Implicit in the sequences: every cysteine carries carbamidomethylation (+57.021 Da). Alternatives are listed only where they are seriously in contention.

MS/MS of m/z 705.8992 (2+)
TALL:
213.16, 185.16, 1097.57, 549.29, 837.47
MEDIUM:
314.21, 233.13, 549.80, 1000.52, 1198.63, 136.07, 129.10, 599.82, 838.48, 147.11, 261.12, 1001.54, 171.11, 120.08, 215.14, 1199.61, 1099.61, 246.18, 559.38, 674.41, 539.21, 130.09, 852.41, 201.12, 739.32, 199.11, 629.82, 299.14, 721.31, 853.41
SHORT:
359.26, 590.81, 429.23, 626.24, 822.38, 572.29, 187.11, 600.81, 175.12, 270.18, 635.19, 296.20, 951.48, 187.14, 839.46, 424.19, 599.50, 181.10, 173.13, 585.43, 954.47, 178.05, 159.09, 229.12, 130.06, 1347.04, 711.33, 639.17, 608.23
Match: VITPYYDSLLVK
Match confidence: very high, 99%
Calculated mass: 1409.7806 Da; Error: +2.3 ppm; Share of listed intensity explained: 78%; Bond coverage: 9 of 11; Measured neutral mass: 1409.784 Da; Cleavage: one end was not made by the enzyme
What each peak is: 129.10 [y1-H2O], 130.09 [y1-NH3], 136.07 [Y immonium], 147.11 [y1], 171.11 [internal-TP-CO], 173.13 [internal-SL-CO], 181.10 [internal-TP-H2O], 185.16 [a2], 187.14 [internal-IT-CO], 199.11 [internal-TP], 201.12 [internal-SL], 213.16 [b2], 215.14 [internal-IT], 233.13 [internal-PY-CO], 246.18 [y2], 261.12 [internal-PY], 296.20 [b3-H2O], 314.21 [b3], 359.26 [y3], 424.19 [internal-PYY], 429.23 [internal-DSLL], 539.21 [internal-PYYD], 549.29 [y9²⁺], 559.38 [y5], 590.81 [y10-H2O²⁺], 599.82 [y10²⁺], 674.41 [y6], 739.32 [internal-PYYDSL], 837.47 [y7], 852.41 [b7], 1000.52 [y8], 1097.57 [y9], 1198.63 [y10]

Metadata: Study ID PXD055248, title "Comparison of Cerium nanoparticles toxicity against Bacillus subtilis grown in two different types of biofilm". Species: Bacillus subtilis. The study compares the proteome of Bacillus subtilis grown in two biofilm modes, pellicle biofilm and swarming, and the bacterial response to cerium oxide and SiO2 nanoparticles at high and low concentrations in each mode. Shotgun proteomics was used to find differences linked to growth mode, such as sporulation, and to nanoparticle exposure, such as iron homeostasis. Experimental condition: strain: NCIB3610. For digestion, trypsin was used. The mass spectrometer used for acquisition was Q Exactive.